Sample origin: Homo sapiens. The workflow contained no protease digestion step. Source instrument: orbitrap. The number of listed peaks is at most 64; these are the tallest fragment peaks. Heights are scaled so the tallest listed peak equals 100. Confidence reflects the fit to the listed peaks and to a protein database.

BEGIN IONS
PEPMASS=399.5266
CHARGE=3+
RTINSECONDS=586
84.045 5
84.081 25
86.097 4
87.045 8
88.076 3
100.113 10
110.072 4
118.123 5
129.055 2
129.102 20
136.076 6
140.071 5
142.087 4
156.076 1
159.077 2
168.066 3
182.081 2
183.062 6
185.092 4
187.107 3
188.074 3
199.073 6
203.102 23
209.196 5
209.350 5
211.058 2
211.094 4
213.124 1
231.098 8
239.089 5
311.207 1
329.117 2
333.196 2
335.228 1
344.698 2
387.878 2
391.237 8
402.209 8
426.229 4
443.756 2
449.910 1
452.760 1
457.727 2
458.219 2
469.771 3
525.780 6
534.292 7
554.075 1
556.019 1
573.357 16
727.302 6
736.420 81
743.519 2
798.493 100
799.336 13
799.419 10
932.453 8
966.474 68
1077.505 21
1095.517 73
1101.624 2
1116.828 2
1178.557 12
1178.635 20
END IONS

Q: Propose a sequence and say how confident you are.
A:
1. TEDDKRRNY | 99%

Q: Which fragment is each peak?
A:
m/z 84.05: immonium E-18
m/z 84.08: immonium K-17
m/z 136.08: immonium Y
m/z 182.08: y1
m/z 203.10: a2
m/z 231.10: b2
m/z 426.23: y6^2+
m/z 736.42: y5
m/z 966.47: y7
m/z 1077.51: y8-18
m/z 1095.52: y8

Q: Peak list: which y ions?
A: y1, y5, y6, y7 and y8.

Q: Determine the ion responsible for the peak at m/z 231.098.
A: m/z 231.098 is due to b2, that is, the first 2 residues (TE), charge 1+.

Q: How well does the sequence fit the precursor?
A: A theoretical m/z of 399.5267 puts the error at -0.2 ppm.